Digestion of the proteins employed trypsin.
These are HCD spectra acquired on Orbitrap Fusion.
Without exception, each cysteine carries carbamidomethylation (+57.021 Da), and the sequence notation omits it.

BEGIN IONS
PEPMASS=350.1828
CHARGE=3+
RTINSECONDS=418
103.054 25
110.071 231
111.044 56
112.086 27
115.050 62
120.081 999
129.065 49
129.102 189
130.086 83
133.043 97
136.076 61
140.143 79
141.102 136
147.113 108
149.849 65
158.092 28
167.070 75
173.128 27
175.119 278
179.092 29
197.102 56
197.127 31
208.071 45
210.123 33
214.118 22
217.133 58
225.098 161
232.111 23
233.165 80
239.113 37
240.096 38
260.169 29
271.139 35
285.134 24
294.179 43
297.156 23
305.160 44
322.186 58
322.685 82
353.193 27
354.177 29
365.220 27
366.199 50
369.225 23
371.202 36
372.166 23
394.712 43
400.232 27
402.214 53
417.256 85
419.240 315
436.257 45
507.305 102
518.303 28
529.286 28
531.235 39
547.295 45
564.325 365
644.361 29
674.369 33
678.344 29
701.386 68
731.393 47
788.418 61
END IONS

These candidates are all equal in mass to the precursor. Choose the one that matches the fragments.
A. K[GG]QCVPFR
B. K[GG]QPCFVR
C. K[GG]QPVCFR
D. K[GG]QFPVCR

Answer: A (K[GG]QCVPFR).

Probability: 99%
Ion assignments: 112.086 is R-NH3 immonium, 120.081 is F immonium, 133.043 is C(cam) immonium, 158.092 is y1-NH3, 175.119 is y1, 210.123 is y3^2, 305.160 is y2-NH3, 322.186 is y2, 353.193 is b2-H2O, 354.177 is b2-NH3, 371.202 is b2, 402.214 is y3-NH3, 419.240 is y3, 518.303 is y4, 531.235 is b3, 678.344 is y5